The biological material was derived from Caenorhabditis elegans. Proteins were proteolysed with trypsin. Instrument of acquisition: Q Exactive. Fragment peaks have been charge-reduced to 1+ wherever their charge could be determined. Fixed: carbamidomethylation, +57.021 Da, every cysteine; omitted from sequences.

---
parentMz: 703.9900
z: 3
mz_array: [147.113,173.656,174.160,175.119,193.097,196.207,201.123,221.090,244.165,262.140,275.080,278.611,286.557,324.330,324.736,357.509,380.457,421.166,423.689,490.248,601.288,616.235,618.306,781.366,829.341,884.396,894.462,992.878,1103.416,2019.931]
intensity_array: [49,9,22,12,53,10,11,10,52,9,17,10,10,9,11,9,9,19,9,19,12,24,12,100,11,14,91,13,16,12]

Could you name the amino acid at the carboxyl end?
Lysine, symbol K.

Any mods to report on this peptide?
None to report.

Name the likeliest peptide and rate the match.
DTHFDVNCNLLYQEVDK
Confidence: 0.99

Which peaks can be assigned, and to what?
781.366: y6 | 894.462: y7 | 147.113: y1 | 616.235: b5 | 421.166: int(YQE) | 490.248: y4 | 275.080: int(NC) | 1103.416: b9 | 618.306: y5 | 601.288: y5-NH3 | 829.341: b7 | 262.140: y2